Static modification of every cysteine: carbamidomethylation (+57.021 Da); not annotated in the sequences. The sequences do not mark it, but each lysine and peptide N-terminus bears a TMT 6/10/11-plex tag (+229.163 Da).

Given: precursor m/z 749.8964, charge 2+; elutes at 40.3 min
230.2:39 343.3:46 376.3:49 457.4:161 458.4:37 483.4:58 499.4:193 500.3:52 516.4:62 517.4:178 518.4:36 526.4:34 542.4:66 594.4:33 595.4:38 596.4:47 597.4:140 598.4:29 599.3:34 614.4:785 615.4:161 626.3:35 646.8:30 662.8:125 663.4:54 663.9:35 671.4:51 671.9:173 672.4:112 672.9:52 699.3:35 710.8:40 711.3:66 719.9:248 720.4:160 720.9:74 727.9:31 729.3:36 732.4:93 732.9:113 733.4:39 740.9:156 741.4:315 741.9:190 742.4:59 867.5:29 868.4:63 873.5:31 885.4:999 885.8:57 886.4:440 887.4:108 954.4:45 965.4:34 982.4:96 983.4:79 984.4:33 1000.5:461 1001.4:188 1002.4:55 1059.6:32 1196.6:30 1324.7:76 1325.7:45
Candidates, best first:
1) IRDMQWHQR (0.99)
Assigned peaks: 343.3 is b1, 499.4 is b2, 500.3 is b2 iso1, 596.4 is b3-H2O, 597.4 is b3-NH3, 598.4 is b3-NH3 iso1, 614.4 is b3, 615.4 is b3 iso1, 626.3 is y4, 662.8 is b8²⁺, 741.4 is prec-H2O²⁺, 867.5 is y6-H2O, 868.4 is y6-NH3, 873.5 is b5, 885.4 is y6, 982.4 is y7-H2O, 1000.5 is y7, 1001.4 is y7 iso1, 1059.6 is b6, 1196.6 is b7, 1324.7 is b8, 1325.7 is b8 iso1

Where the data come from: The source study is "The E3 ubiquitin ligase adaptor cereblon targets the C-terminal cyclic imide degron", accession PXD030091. Organisms in this study: Homo sapiens and Bos taurus. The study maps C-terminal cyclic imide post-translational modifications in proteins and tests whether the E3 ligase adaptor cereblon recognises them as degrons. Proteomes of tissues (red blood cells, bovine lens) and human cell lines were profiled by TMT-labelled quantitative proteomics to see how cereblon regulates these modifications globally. Sample details: material: eye lens; extract: tryptic peptides, high-pH reversed-phase fraction; fraction: 4. The proteins had been digested by trypsin. Which instrument and fragmentation? Orbitrap Fusion Lumos and CID. MS2 resolution: low (0.5 m/z tolerance).